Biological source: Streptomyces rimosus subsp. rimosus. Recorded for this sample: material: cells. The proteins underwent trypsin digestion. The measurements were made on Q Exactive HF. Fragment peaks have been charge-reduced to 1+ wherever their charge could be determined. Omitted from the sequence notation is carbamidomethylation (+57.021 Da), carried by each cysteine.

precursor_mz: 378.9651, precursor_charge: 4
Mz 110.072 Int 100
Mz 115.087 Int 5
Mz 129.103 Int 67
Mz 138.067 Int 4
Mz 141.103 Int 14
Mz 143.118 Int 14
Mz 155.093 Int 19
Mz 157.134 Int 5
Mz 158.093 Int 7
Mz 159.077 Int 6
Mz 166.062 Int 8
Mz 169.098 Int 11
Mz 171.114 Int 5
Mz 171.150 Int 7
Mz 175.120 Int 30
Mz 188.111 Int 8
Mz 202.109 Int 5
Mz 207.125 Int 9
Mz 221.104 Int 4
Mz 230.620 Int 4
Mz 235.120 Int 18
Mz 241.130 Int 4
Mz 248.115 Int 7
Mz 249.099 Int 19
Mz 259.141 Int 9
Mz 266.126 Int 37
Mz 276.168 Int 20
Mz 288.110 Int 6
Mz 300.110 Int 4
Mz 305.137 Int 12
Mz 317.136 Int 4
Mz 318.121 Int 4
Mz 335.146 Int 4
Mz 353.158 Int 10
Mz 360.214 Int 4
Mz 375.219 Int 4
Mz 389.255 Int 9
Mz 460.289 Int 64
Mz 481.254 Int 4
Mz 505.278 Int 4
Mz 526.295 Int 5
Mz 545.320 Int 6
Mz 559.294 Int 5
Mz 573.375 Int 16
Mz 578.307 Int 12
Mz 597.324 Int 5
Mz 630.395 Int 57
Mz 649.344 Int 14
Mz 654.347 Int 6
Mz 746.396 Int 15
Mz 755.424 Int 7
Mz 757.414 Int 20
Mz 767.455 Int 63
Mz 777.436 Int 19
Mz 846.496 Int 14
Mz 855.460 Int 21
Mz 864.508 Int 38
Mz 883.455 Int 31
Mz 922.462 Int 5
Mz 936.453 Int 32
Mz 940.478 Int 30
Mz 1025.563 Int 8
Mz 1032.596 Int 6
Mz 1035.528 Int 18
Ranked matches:
1. HQSKPAPHGLALTR: 0.99
Mods: none; Monoisotopic mass: 1511.8321 Da; Precursor mass error: -0.5 ppm; Matched intensity: 70%; Bonds covered: 12 of 13; Source protein: Transketolase (tkt, A0ABY3Z9W4); Taxon: Streptomyces rimosus; Neutral mass: 1511.831 Da; Residues the ladder does not order: H1-Q2
Labelled peaks: immonium H = 110.072, PA-CO internal = 141.103, GL-CO internal = 143.118, y1-NH3 = 158.093, PA internal = 169.098, GL internal = 171.114, y1 = 175.120, PH-CO internal = 207.125, PH internal = 235.120, b4++ = 241.130, b2-H2O = 248.115, b2-NH3 = 249.099, y2-NH3 = 259.141, b2 = 266.126, y2 = 276.168, b3-H2O = 335.146, b3 = 353.158, y3 = 389.255, y4 = 460.289, b4 = 481.254, y5 = 573.375, b5 = 578.307, y6 = 630.395, b6 = 649.344, b7 = 746.396, y7 = 767.455, y8-H2O = 846.496, a8 = 855.460, y8 = 864.508, b8 = 883.455, b9-H2O = 922.462, b9 = 940.478, y10 = 1032.596